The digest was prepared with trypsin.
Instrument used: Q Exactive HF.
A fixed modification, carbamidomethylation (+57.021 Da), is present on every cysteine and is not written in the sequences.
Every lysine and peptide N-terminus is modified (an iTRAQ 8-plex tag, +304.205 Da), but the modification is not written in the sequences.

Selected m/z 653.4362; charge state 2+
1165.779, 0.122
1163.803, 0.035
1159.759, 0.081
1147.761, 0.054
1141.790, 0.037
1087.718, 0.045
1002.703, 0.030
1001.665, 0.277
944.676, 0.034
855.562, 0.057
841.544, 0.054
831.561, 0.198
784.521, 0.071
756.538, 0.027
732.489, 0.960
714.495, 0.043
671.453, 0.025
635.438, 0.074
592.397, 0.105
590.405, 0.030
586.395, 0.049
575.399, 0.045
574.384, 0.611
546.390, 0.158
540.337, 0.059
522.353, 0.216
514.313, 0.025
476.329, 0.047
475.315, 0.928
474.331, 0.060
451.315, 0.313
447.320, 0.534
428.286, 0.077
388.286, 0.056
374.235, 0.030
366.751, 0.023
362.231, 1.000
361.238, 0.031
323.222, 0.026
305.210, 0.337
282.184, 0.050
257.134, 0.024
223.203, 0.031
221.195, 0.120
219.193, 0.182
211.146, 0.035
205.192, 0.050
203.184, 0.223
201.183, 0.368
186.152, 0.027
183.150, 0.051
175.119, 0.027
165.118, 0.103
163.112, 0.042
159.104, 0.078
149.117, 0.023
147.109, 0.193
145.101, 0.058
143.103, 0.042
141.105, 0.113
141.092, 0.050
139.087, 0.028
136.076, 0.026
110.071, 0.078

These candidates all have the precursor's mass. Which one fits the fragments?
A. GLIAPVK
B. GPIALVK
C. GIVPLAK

Answer: C
Tally of matched b and y ions: 5 for A, 3 for B and 11 for C.

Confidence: 99%
Ion assignments:
  305.210 intact tag
  362.231 b1
  366.751 y4²⁺
  447.320 a2
  451.315 y1
  475.315 b2
  522.353 y2
  546.390 a3
  574.384 b3
  635.438 y3
  732.489 y4
  784.521 b5
  831.561 y5
  855.562 b6